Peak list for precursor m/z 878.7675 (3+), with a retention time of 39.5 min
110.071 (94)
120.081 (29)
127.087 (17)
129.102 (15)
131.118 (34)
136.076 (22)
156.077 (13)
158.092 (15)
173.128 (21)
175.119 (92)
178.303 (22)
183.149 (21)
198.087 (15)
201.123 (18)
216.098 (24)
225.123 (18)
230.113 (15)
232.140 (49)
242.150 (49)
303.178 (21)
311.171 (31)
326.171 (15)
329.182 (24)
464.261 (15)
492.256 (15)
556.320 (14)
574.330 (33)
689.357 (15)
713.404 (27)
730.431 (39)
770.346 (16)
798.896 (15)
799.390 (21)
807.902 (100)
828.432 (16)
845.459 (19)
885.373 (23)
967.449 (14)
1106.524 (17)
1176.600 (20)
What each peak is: y1 +R (175.119), y7 (730.431), y8 +D (845.459), y15++ (807.902), b2 +LQ (242.150), b3 +S (329.182), y1-NH3 (158.092), y7-NH3 (713.404), y8-NH3 (828.432), y10-NH3 (1106.524), y15-H2O++ (798.896), y15-NH3++ (799.390), b2-NH3 (225.123), b3-H2O (311.171), internal SL-CO (173.128), internal QS-H2O (198.087), internal SL (201.123), internal QS (216.098), internal QT (230.113), internal DPL (326.171), internal PLSGH (492.256), imm H (110.071), imm F (120.081), imm Y (136.076)
Suggested sequence: LQSLSQTFDPLSGHYDDGGVSVRR (90%)
Monoisotopic mass: 2633.2834 Da
Precursor mass error: -1.0 ppm
Cleavages seen: 6 of 23
Source protein: Tyrosinase copper-binding domain-containing protein (O3P69_015327, A0AAW0T520)
Order taken from the database: L1-Q2, L4-D9, P10-D16, G18-R23

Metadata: Species sampled: Scylla paramamosain. Proteolysis: trypsin. Fragmentation was carried out by HCD, with Orbitrap Fusion Lumos as the instrument.